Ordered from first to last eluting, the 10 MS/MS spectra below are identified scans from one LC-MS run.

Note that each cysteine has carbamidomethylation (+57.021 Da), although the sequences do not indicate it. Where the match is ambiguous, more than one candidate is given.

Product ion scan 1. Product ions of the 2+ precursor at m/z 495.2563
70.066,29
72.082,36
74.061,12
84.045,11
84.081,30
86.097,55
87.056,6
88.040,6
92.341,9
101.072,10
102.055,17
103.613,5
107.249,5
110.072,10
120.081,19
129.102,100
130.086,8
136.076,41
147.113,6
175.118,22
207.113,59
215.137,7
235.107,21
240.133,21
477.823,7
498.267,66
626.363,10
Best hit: AYEKPPER
Reliability: strong
Close rivals: none close
Molecular formula: C44H68N12O14; Share of listed intensity explained: 49%; Protein: Interleukin enhancer-binding factor 2 homolog (ilf2, Q6NZ06)
Fragment ions: 498.27 -> y4; 207.11 -> a2; 136.08 -> immonium Y; 84.08 -> immonium K-NH3; 70.07 -> immonium P; 175.12 -> y1; 235.11 -> b2; 102.06 -> immonium E; 84.05 -> immonium E-H2O; 626.36 -> y5

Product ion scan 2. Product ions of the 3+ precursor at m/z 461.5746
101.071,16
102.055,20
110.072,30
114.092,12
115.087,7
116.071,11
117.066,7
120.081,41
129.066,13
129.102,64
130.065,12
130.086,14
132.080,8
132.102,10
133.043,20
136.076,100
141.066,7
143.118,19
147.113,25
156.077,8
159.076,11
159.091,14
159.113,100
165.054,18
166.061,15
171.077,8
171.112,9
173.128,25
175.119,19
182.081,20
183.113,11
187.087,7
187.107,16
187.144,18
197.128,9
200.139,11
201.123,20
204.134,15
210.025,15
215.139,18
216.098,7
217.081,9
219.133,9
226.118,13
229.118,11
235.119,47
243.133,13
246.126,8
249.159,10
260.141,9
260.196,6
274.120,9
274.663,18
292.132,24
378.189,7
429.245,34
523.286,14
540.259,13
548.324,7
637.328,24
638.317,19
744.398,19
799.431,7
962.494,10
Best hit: SVPHYAAVEPQGK
Reliability: very strong
Close rivals: none close
Molecular formula: C62H95N17O19; Share of listed intensity explained: 40%; Protein: NudC domain-containing protein 1 (nudcd1, Q503C8)
Fragment ions: 159.11 -> a2; 136.08 -> immonium Y; 129.10 -> y1-H2O; 429.25 -> y4; 110.07 -> immonium H; 147.11 -> y1; 102.06 -> immonium E; 101.07 -> immonium Q; 187.11 -> b2; 204.13 -> y2; 130.09 -> y1-NH3; 540.26 -> internal-PHYAA; 962.49 -> y9; 799.43 -> y8

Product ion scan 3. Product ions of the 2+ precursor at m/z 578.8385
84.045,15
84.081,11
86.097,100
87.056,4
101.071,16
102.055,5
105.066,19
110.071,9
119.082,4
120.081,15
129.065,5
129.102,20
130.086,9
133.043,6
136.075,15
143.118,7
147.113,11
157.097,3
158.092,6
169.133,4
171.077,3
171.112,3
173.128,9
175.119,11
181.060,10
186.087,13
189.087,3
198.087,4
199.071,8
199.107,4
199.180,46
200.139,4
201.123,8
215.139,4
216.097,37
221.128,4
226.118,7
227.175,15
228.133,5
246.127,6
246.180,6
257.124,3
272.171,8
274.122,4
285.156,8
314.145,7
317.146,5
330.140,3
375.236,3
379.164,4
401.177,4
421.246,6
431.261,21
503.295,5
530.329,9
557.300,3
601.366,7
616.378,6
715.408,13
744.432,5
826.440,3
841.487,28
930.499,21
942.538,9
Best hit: LLSQNAVGQVK
Reliability: very strong
Close rivals: none close
Molecular formula: C50H89N15O16; Share of listed intensity explained: 52%
Fragment ions: 86.10 -> immonium L/I; 199.18 -> a2; 431.26 -> y4; 930.50 -> y9; 129.10 -> y1-H2O; 101.07 -> immonium Q; 227.18 -> b2; 84.05 -> immonium Q-NH3; 715.41 -> y7; 147.11 -> y1; 84.08 -> immonium K-NH3; 530.33 -> y5; 130.09 -> y1-NH3; 285.16 -> internal-NAV; 601.37 -> y6; 314.15 -> internal-QNA; 246.18 -> y2; 228.13 -> internal-AVG; 401.18 -> internal-SQNA; 87.06 -> immonium N; 330.14 -> internal-SQN; 826.44 -> y8-NH3

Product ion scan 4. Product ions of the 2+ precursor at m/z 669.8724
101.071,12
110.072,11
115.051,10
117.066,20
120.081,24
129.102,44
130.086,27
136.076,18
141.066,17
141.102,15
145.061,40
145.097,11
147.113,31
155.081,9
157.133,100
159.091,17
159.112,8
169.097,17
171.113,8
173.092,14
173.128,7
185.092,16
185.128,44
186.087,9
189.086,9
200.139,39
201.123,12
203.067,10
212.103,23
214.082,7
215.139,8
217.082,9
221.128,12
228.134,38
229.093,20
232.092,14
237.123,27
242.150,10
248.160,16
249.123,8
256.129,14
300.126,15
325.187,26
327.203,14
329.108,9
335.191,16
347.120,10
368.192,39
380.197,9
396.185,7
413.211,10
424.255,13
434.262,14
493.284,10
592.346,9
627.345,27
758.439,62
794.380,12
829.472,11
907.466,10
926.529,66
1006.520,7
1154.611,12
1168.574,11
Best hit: ALGGNPAPNIVSTK
Reliability: very strong
Close rivals: none close
Molecular formula: C58H99N17O19; Share of listed intensity explained: 48%; Protein: Aminopeptidase (anpepb.1, A4FUN4)
Fragment ions: 157.13 -> a2; 926.53 -> y9; 758.44 -> y7; 185.13 -> b2; 129.10 -> y1-H2O; 228.13 -> internal-LGG; 147.11 -> y1; 130.09 -> y1-NH3; 325.19 -> internal-PNI; 229.09 -> internal-GGN; 335.19 -> y3; 248.16 -> y2; 327.20 -> internal-NIV; 434.26 -> y4; 424.26 -> internal-PNIV; 1154.61 -> y12; 829.47 -> y8; 242.15 -> b3; 413.21 -> b5; 592.35 -> internal-PAPNIV; 396.19 -> b5-NH3

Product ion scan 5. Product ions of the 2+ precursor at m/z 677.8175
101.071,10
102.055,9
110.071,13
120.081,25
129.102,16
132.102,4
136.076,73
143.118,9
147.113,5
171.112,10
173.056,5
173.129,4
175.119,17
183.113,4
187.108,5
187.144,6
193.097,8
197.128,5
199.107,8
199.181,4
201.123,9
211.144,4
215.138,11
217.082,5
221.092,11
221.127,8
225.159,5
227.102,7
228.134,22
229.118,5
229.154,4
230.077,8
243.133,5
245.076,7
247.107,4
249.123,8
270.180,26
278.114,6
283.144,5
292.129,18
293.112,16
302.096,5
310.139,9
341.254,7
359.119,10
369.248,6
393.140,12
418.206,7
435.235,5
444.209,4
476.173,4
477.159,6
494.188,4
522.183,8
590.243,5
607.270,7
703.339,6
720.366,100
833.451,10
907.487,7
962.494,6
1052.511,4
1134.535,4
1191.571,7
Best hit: YGGDEIPTSPYR
Reliability: very strong
Close rivals: none close
Molecular formula: C60H87N15O21; Share of listed intensity explained: 55%; Protein: Filamin-B isoform X1 (flnba, A0AC58GU10)
Fragment ions: 720.37 -> y6; 136.08 -> immonium Y; 175.12 -> y1; 393.14 -> b4; 221.09 -> b2; 215.14 -> internal-EI-CO; 171.11 -> internal-PT-CO; 833.45 -> y7; 359.12 -> internal-GGDE; 102.06 -> immonium E; 230.08 -> internal-GGD; 193.10 -> a2; 522.18 -> b5; 199.11 -> internal-PT; 1191.57 -> y11; 245.08 -> internal-DE; 418.21 -> y3-NH3; 703.34 -> y6-NH3; 278.11 -> b3; 962.49 -> y8; 217.08 -> internal-DE-CO; 173.06 -> internal-GD; 243.13 -> internal-EI; 302.10 -> internal-GDE; 435.24 -> y3; 494.19 -> a5; 1134.54 -> y10; 211.14 -> internal-IP

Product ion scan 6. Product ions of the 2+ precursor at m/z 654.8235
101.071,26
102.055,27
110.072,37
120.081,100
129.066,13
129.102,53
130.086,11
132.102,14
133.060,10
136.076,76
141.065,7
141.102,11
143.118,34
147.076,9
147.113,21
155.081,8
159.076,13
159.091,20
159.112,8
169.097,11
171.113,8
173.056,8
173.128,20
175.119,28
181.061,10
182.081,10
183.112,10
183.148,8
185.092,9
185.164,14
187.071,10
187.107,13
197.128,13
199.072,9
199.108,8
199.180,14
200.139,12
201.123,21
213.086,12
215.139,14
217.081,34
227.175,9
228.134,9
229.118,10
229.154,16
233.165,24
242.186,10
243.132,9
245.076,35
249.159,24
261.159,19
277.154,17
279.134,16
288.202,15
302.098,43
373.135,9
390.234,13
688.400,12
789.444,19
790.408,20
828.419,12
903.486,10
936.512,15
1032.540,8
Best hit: DEGAFTANIGSVK
Reliability: very strong
Close rivals: none close
Molecular formula: C56H89N15O21; Share of listed intensity explained: 35%; Protein: Titin isoform X1 (ttn.1, A0AC58GHJ4)
Fragment ions: 120.08 -> immonium F; 129.10 -> y1-H2O; 302.10 -> b3; 245.08 -> b2; 217.08 -> a2; 102.06 -> immonium E; 147.11 -> y1; 789.44 -> y8; 229.15 -> y2-NH3; 936.51 -> y9; 390.23 -> y4; 688.40 -> y7; 130.09 -> y1-NH3; 373.14 -> b4

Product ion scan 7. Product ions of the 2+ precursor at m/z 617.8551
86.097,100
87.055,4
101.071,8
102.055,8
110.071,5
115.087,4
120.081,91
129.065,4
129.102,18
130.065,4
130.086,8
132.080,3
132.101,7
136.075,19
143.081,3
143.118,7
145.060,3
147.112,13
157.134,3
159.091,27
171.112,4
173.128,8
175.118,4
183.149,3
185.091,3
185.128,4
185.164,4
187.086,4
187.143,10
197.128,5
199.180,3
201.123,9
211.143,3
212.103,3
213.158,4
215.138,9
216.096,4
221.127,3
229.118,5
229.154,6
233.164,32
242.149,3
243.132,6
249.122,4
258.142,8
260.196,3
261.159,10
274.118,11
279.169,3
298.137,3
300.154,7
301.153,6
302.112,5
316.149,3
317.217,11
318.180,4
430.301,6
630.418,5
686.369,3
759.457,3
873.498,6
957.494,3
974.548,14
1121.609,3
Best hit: LFTNESLIGLK
Reliability: very strong
Close rivals: none close
Molecular formula: C57H95N13O17; Share of listed intensity explained: 63%; Protein: Coatomer subunit delta (arcn1b, Q7ZU89)
Fragment ions: 86.10 -> immonium L/I; 120.08 -> immonium F; 233.16 -> a2; 129.10 -> y1-H2O; 974.55 -> y9; 147.11 -> y1; 317.22 -> y3; 261.16 -> b2; 201.12 -> internal-SL; 102.06 -> immonium E; 173.13 -> internal-SL-CO; 130.09 -> y1-NH3; 143.12 -> internal-IG-CO; 430.30 -> y4; 873.50 -> y8; 630.42 -> y6; 87.06 -> immonium N; 171.11 -> internal-IG; 216.10 -> internal-TN; 249.12 -> internal-FT; 260.20 -> y2; 759.46 -> y7; 221.13 -> internal-FT-CO; 1121.61 -> y10; 957.49 -> b9-H2O

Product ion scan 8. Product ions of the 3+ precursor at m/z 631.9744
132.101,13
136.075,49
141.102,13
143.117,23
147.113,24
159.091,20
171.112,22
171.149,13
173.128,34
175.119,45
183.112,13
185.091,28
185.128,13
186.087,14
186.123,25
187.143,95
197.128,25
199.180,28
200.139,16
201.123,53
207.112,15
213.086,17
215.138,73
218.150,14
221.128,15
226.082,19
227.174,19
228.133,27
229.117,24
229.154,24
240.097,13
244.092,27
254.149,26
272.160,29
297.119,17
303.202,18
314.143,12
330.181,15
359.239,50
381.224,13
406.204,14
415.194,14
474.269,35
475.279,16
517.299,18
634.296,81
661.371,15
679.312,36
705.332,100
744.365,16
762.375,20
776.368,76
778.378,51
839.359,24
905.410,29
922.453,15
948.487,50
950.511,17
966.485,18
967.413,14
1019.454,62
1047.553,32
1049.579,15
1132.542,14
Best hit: LSFTGQQINEAACDLAR
Reliability: very strong
Close rivals: none close
Molecular formula: C79H128N24O28S; Share of listed intensity explained: 37%; Protein: Betaine--homocysteine S-methyltransferase 1 (bhmt, Q32LQ4)
Fragment ions: 705.33 -> y6; 634.30 -> y5; 776.37 -> y7; 1019.45 -> y9; 201.12 -> b2; 359.24 -> y3; 175.12 -> y1; 474.27 -> y4; 173.13 -> a2; 905.41 -> y8; 762.38 -> b7; 744.37 -> b7-H2O; 330.18 -> b3-H2O; 1132.54 -> y10; 415.19 -> internal-TGQQ; 183.11 -> b2-H2O; 314.14 -> internal-GQQ

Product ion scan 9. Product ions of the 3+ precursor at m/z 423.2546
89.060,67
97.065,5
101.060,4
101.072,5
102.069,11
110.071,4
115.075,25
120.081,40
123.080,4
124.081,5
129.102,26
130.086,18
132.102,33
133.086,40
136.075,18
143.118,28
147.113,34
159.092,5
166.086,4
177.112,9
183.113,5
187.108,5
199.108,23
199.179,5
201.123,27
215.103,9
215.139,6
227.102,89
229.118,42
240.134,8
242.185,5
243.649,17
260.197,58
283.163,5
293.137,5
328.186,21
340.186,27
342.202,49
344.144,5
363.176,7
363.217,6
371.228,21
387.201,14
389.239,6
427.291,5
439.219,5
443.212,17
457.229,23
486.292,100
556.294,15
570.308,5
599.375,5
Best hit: LDILDVLPEIK
Reliability: very strong
Close rivals: none close
Molecular formula: C59H102N12O18; Share of listed intensity explained: 47%; Protein: Adenylosuccinate synthetase isozyme 2 (adss2, Q568F6)
Fragment ions: 486.29 -> y4; 260.20 -> y2; 342.20 -> b3; 229.12 -> b2; 147.11 -> y1; 201.12 -> a2; 340.19 -> internal-LPE; 129.10 -> y1-H2O; 457.23 -> internal-DILD; 371.23 -> y3-H2O; 328.19 -> internal-LDV; 130.09 -> y1-NH3; 243.65 -> y4^2+; 389.24 -> y3; 242.19 -> y2-H2O; 599.38 -> y5; 570.31 -> b5

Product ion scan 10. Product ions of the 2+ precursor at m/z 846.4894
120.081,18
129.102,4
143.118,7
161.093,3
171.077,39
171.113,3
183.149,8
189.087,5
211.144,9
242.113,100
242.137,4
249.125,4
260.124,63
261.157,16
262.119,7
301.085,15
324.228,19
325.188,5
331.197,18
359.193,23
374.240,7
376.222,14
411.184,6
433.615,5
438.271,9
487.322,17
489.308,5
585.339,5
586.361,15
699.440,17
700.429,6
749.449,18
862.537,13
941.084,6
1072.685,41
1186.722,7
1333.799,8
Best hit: TSAVFNPIIYVLLNK
Reliability: very strong
Close rivals: none close
Molecular formula: C81H130N18O21; Share of listed intensity explained: 92%; Protein: Green-sensitive opsin-1 (opn1mw1, Q9W6A5)
Fragment ions: 242.11 -> b3-H2O; 260.12 -> b3; 1072.69 -> y9; 171.08 -> b2-H2O; 359.19 -> b4; 324.23 -> internal-PII; 120.08 -> immonium F; 749.45 -> y6; 331.20 -> a4; 487.32 -> y4; 699.44 -> internal-PIIYVL; 261.16 -> y2; 586.36 -> internal-PIIYV; 376.22 -> internal-IYV; 862.54 -> y7; 211.14 -> internal-PI; 438.27 -> internal-NPII; 1333.80 -> y11; 183.15 -> internal-PI-CO; 1186.72 -> y10; 374.24 -> y3; 143.12 -> internal-AV-CO; 262.12 -> internal-FN; 325.19 -> internal-NPI; 189.09 -> b2; 489.31 -> internal-IIYV; 585.34 -> y10-NH3^2+; 129.10 -> y1-H2O; 161.09 -> a2; 171.11 -> internal-AV

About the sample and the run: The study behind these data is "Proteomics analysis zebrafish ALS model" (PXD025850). Material from Danio rerio was analysed. Larvae lysed, TCA/acetone precipitation, urea, DTT reduction, iodoacetamide alkylation, trypsin digestion, C18 ZipTip cleanup; Easy-nLC II nanoLC on C18 column coupled to Q Exactive, data-dependent top17, 140 min gradient. Conditions of this sample: material: whole larvae; time: 6 days post fertilization. Protease used: trypsin. These spectra were measured on Q Exactive.